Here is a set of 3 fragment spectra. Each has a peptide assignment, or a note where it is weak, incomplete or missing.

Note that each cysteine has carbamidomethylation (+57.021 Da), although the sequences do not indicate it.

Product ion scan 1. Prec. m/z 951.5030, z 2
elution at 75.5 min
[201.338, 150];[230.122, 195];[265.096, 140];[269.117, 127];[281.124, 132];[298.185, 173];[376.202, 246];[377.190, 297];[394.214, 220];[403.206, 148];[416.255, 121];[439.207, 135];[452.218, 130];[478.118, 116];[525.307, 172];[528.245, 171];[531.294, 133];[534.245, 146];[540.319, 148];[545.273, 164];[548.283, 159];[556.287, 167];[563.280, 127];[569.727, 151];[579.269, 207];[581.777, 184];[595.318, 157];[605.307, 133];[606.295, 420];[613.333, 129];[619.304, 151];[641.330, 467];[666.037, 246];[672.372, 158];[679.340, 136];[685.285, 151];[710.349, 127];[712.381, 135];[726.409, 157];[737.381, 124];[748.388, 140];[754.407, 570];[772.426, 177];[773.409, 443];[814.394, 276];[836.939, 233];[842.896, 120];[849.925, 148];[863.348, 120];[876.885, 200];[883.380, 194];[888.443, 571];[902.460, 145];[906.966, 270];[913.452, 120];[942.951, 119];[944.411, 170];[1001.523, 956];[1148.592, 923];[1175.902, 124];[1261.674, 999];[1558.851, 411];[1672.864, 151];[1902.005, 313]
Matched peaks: {"416.255": "y4", "531.294": "y5", "773.409": "y7", "888.443": "y8", "1001.523": "y9", "1148.592": "y10", "1261.674": "y11", "1558.851": "y14", "1672.864": "y15", "836.939": "y15^2", "528.245": "b5", "641.330": "b6", "754.407": "b7", "737.381": "b7-NH3", "613.333": "a6", "726.409": "a7"}
Proposed peptide: TQNPSIIFIDEIDAIGR
Certainty: 0.99
Other contenders: -

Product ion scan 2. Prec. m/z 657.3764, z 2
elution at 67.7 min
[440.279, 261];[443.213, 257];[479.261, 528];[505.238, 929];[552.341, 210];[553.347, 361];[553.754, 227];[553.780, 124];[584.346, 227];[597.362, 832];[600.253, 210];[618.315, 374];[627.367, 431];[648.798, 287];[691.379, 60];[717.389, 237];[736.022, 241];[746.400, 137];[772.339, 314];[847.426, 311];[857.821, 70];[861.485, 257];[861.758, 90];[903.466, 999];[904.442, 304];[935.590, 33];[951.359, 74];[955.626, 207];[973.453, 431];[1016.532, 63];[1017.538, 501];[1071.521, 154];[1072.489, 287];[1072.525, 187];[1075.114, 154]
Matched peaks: {"505.238": "y5", "618.315": "y6", "717.389": "y7", "903.466": "y9", "1016.532": "y10", "597.362": "b6"}
Proposed peptide: LALLGEVLGADSR
Certainty: 0.90
Other contenders: -

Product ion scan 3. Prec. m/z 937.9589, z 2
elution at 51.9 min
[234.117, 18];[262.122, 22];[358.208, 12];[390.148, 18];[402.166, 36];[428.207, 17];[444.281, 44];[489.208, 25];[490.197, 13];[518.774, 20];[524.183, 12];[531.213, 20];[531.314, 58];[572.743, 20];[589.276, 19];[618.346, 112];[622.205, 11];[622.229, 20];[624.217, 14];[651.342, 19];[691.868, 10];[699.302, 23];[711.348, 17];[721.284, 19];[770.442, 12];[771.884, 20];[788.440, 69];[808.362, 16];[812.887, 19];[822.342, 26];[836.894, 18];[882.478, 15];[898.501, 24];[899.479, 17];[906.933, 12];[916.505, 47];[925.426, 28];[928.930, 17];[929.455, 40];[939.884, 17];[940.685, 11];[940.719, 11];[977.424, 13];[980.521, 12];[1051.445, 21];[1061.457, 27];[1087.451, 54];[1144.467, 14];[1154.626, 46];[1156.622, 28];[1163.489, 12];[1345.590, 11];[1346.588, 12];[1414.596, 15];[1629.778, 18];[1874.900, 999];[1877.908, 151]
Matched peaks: {"788.440": "y7", "916.505": "y8", "402.166": "b5", "531.213": "b6", "1087.451": "b12", "770.442": "y7-H2O", "898.501": "y8-H2O", "899.479": "y8-NH3", "928.930": "prec-H2O^2", "929.455": "prec-NH3^2", "1874.900": "prec"}
Proposed peptide: SGAGEEQAAASQTAINELK
Certainty: 0.60
Other contenders: none of these (0.40)

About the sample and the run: The specimen is from Chlamydomonas reinhardtii. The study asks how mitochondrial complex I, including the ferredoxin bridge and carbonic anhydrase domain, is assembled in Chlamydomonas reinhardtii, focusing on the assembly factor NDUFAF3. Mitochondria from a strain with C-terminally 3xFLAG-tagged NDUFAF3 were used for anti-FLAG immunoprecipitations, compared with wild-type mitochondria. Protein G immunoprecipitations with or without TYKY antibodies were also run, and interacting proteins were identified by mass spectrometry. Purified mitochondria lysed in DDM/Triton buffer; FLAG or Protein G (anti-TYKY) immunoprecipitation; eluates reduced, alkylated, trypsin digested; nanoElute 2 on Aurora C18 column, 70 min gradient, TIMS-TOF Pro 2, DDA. Sample details: material: purified mitochondria; extract: immunoprecipitation eluate. Proteins were subjected to digestion with trypsin. What were the spectra measured on? Q Exactive.